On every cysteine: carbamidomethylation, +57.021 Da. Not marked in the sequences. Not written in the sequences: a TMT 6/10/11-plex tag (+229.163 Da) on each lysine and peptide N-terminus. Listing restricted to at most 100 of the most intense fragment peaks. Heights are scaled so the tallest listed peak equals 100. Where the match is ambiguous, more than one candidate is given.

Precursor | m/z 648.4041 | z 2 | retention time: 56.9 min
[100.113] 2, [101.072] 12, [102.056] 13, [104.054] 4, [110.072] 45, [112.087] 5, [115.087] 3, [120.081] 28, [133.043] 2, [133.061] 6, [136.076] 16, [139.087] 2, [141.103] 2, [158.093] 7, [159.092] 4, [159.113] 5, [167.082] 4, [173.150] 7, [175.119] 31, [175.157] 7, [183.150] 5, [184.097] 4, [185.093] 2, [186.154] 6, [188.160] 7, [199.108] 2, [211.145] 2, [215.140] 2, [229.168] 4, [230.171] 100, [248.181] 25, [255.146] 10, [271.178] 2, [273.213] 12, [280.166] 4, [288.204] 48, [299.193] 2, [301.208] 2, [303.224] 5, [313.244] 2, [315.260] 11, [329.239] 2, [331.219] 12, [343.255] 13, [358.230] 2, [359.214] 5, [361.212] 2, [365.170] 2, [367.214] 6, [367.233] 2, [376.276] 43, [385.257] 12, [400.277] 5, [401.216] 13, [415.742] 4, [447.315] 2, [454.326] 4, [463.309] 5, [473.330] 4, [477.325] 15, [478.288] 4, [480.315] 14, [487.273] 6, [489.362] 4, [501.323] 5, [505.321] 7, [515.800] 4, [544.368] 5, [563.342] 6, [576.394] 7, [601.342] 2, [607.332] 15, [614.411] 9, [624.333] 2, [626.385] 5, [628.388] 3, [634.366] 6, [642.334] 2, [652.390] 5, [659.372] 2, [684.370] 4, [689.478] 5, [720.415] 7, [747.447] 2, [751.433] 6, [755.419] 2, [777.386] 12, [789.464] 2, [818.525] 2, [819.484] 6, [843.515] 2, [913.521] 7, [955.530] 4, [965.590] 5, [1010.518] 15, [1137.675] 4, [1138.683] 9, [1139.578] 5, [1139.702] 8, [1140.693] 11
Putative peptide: TFELVTK
Conf.: 0.99
Elemental formula: C55[13C]8H104N10[15N]2O16; Calculated monoisotopic mass: 1294.7902 Da; Bonds covered: 6 of 6; Source protein: C2 calcium dependent domain containing 2 (C2CD2, A0A669EGM0); Position in protein: 353-359; Taxon: Oreochromis niloticus
Annotated peaks:
102.056: E immonium
120.081: F immonium
230.171: tag ion
303.224: a1
331.219: b1
376.276: y1
477.325: y2
478.288: b2
576.394: y3
607.332: b3
689.478: y4
720.415: b4
818.525: y5
819.484: b5
965.590: y6

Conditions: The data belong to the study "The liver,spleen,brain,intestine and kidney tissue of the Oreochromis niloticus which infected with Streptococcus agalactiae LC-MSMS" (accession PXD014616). The sample was taken from Oreochromis niloticus niloticus. Nile tilapia were infected with a virulent Streptococcus agalactiae strain (HN016) or its attenuated passage-derived strain (YM001), alongside uninfected controls, to study how the pathogen causes acute meningitis. Host tissues were analysed by TMT-labelled quantitative proteomics with high-pH peptide fractionation. Experimental condition: fraction: 5. Proteins were subjected to digestion with trypsin. Acquisition: HCD on Q Exactive.